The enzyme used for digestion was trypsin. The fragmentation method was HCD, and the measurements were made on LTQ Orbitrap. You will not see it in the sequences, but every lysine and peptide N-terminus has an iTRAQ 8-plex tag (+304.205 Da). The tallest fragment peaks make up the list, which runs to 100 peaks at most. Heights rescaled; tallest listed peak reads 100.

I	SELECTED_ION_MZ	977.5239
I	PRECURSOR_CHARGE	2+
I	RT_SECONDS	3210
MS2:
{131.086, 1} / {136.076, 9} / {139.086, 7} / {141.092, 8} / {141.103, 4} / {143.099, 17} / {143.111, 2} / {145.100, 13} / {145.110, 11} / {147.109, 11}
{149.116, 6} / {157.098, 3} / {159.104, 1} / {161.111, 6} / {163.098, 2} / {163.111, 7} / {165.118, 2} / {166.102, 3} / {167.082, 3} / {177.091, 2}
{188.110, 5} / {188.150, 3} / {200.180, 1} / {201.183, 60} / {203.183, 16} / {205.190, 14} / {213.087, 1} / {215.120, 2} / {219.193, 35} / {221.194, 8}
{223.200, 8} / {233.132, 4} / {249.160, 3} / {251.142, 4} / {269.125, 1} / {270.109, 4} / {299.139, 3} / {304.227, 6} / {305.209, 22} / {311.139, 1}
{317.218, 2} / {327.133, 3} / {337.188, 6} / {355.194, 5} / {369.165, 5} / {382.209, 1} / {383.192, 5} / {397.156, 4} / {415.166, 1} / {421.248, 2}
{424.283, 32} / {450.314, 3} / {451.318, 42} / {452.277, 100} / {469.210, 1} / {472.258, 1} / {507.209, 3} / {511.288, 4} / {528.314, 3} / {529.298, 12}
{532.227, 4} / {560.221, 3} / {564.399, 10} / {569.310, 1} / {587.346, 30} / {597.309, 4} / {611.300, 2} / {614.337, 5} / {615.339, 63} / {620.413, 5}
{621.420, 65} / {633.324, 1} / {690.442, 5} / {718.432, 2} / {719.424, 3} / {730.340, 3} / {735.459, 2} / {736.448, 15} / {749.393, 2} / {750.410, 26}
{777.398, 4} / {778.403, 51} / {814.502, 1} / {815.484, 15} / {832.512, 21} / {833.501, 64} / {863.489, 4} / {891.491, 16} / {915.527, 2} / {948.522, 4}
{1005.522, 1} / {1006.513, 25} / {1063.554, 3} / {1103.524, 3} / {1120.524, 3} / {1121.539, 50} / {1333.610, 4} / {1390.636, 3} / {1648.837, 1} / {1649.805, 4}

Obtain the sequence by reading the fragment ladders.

Precursor: m/z 977.5239; charge: 2+; neutral mass: 1953.033 Da.

y series (read from the C-terminus; start 19.018, water plus a proton):
y1 451.318: +432.300 = K(+304.21)
y2 564.399: +113.081 = L/I
y3 621.420: +57.021 = G
y4 736.448: +115.028 = D
y5 833.501: +97.053 = P
y6 948.522: +115.021 = D
y7 1063.554: +115.032 = D
Mass difference, last y ion to MH+: 890.49 = a gap that this step does not resolve

b ladder, read from the N-terminal end, beginning with a proton (1.007):
b1 452.277: +451.270 = F with the terminal +304.21
b2 615.339: +163.062 = Y
b3 778.403: +163.064 = Y
b4 891.491: +113.088 = L/I
b5 1006.513: +115.022 = D
b6 1121.539: +115.026 = D
b8 1333.610: +212.071 = perhaps D + P (order unknown)
b9 1390.636: +57.026 = G
MH+ minus water minus the last b ion: 545.39 = perhaps K(+304.21) + L/I (order unknown)

Match = FYYIDDPDGLK, mass (calc.) = 1953.035 Da. Note that the steps do not separate L from I.

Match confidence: near certain
Fragment annotation: b1 = 452.277 | y3 = 621.420 | y5 = 833.501 | b2 = 615.339 | b3 = 778.403 | b6 = 1121.539 | y1 = 451.318 | a1 = 424.283 | a2 = 587.346 | a3 = 750.410 | b5 = 1006.513 | whole tag = 305.209 | b4 = 891.491 | y4 = 736.448 | y5-H2O = 815.484 | y2 = 564.399 | immonium Y = 136.076 | int(PDGL) = 383.192 | a4 = 863.489 | b8 = 1333.610 | y6 = 948.522 | int(PDG) = 270.109 | int(YY-CO) = 299.139 | int(YY) = 327.133 | y4-NH3 = 719.424 | y7 = 1063.554 | int(YIDD) = 507.209 | b9 = 1390.636 | b6-H2O = 1103.524 | y4-H2O = 718.432 | int(DP) = 213.087